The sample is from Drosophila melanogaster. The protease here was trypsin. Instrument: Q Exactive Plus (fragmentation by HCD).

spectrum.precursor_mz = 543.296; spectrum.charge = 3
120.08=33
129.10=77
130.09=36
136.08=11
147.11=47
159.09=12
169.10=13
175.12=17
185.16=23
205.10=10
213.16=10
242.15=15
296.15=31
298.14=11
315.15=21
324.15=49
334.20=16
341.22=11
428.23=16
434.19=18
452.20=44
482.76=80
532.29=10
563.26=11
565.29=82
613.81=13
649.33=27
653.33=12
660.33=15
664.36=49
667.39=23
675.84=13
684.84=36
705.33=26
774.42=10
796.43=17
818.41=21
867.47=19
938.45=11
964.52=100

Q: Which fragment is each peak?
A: y1-H2O (129.10) | y1-NH3 (130.09) | y1 (147.11) | W immonium (159.09) | int PA (169.10) | int LV-CO (185.16) | int LV (213.16) | int QL (242.15) | a2 (296.15) | int PAE (298.14) | int WQ (315.15) | b2 (324.15) | y6^2+ (334.20) | int QLV (341.22) | int WQL (428.23) | b3-H2O (434.19) | b3 (452.20) | y9^2+ (482.76) | y10^2+ (532.29) | int PAEHQ (563.26) | b4 (565.29) | b10^2+ (613.81) | b11^2+ (649.33) | b5 (664.36) | y6 (667.39) | b12-H2O^2+ (675.84) | b12^2+ (684.84) | y7 (796.43) | y8 (867.47) | y9 (964.52)

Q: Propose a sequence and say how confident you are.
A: HWQLVPAEHQAAIK (confident)

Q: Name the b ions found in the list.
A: b2, b3, b4, b5, b10, b11 and b12.

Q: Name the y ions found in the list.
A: y1, y6, y7, y8, y9 and y10.

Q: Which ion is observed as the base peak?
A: The signal at m/z 964.52 corresponds to y9, namely the last 9 residues (PAEHQAAIK), charge 1+.

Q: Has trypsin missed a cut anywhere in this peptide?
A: Count: 0.